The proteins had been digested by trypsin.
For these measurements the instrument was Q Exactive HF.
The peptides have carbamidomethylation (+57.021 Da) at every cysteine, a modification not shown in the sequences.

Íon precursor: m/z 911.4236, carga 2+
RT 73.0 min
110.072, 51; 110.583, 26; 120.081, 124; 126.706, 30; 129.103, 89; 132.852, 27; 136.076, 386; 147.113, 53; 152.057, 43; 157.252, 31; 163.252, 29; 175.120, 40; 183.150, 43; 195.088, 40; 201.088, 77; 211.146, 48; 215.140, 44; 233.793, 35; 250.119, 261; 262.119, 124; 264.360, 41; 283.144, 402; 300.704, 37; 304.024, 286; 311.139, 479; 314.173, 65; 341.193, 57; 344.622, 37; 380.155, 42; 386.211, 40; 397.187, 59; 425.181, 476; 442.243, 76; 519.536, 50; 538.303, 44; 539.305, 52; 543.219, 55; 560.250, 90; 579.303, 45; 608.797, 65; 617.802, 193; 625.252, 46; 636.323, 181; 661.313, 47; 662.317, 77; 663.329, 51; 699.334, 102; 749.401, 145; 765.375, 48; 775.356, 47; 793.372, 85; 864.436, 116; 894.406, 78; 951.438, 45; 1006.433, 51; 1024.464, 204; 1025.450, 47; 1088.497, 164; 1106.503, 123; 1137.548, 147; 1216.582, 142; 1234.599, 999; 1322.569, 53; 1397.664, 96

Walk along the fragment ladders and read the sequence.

The neutral mass calculated from the precursor m/z 911.4236 and charge 2+ is 1820.833 Da.

y ladder, starting at 19.018 for water plus a proton, read from the C-terminus:
y1 147.113: +128.095 = K
y3 341.193: +194.080 = possibly G + H (order not shown)
y4 442.243: +101.050 = T
y5 579.303: +137.060 = H
y6 636.323: +57.020 = G
y7 749.401: +113.078 = L/I
y8 864.436: +115.035 = D
y9 1024.464: +160.028 = C(+57.02)
y10 1137.548: +113.084 = L/I
y11 1234.599: +97.051 = P
y12 1397.664: +163.065 = Y
From the last y ion up to MH+: 424.18 = a stretch of undetermined residues

Beginning at a proton (1.007), read the b ions from the N-terminus:
b2 311.139: +310.132 = possibly F + Y (order not shown)
b3 425.181: +114.042 = N

These steps get as far as [gap 310.132]NYPLCDLGHT[gap 194.080]K, leaving the gaps open. Leu and Ile weigh the same, so both are written L.

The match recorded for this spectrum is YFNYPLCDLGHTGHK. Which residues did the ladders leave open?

Gap 310.132 -> YF (310.132)
Gap 194.080 -> GH (194.080)
Total: 1820.830 Da calculated, 1820.833 Da from the precursor.

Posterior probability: 99%
Matched peaks:
- immonium H, 110.072
- immonium F, 120.081
- y1-H2O, 129.103
- immonium Y, 136.076
- y1, 147.113
- PL-CO internal, 183.150
- GH internal, 195.088
- PL internal, 211.146
- FN internal, 262.119
- a2, 283.144
- b2, 311.139
- y3, 341.193
- a3, 397.187
- b3, 425.181
- y4, 442.243
- y5, 579.303
- y11-H2O++, 608.797
- y11++, 617.802
- y6, 636.323
- y12++, 699.334
- y7, 749.401
- y8, 864.436
- y9, 1024.464
- y10, 1137.548
- y11-H2O, 1216.582
- y11, 1234.599
- y12, 1397.664